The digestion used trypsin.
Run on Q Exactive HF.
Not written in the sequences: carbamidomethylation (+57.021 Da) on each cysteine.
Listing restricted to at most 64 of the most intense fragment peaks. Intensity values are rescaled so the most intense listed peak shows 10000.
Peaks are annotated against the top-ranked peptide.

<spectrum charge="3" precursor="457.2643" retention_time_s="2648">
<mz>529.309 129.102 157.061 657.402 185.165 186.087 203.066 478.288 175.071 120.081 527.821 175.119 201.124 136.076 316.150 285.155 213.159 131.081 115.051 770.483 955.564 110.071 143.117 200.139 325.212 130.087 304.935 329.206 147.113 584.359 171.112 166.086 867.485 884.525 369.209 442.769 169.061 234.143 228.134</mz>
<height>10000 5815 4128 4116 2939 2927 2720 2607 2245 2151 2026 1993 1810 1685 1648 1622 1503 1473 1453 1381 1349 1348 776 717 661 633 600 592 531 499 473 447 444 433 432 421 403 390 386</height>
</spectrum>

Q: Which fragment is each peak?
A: y(1) at 175.119, y(5) at 529.309, y(6) at 657.402, y(6)++ at 329.206, y(7) at 770.483, y(8) at 884.525, y(8)++ at 442.769, y(9) at 955.564, y(9)++ at 478.288, y(10)++ at 527.821, y(11)++ at 584.359, b(2) at 203.066, b(3) at 316.150, a(2) at 175.071, VA-CO internal at 143.117, VA internal at 171.112, LV-CO internal at 185.165, AN internal at 186.087, NI-CO internal at 200.139, LV internal at 213.159, NI internal at 228.134, VAN internal at 285.155

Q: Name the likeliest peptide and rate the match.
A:
- SDLVANIKPSAVR (confidence 99%)

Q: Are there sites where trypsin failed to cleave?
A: Zero missed sites.

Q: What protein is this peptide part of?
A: Uncharacterized protein (DPMN_059409, A0A9D4C424), residues 1378 to 1390; the same sequence is also encoded elsewhere (other genes: 1).